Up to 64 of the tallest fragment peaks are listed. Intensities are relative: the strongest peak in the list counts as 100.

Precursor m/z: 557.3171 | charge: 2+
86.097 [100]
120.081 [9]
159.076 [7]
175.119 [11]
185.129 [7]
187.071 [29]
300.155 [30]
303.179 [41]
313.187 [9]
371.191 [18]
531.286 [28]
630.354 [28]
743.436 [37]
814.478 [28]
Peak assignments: y1 +R = 175.119; y3 +GA = 303.179; y5 +LD = 531.286; y6 +V = 630.354; y7 +L = 743.436; y8 +A = 814.478; b2 +GE = 187.071; b3 +L = 300.155; b4 +A = 371.191; a2 = 159.076; int LA = 185.129; Imm-L/I = 86.097
Proposed sequence: GELALVLDGAR - near certain, 99%
Modified residues: none; Monoisotopic mass: 1112.6190 Da; Mass error: +0.6 ppm; Bonds covered: 7 of 10; From protein: Ribonuclease D (rnd, A0A0H3CAA2); Observed mass: 1112.620 Da

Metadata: Material from Caulobacter vibrioides was analysed. The study maps protein interaction partners of the cell-division regulator DipM and its autolysin targets in Caulobacter crescentus by crosslinking co-immunoprecipitation and mass spectrometry. These runs belong to the SdpA-FLAG bait experiment, in which the FLAG-tagged lytic transglycosylase SdpA is compared with an untagged SdpA control strain. Proteins were digested with trypsin. The instrument was Q Exactive Plus, and the fragmentation method was HCD.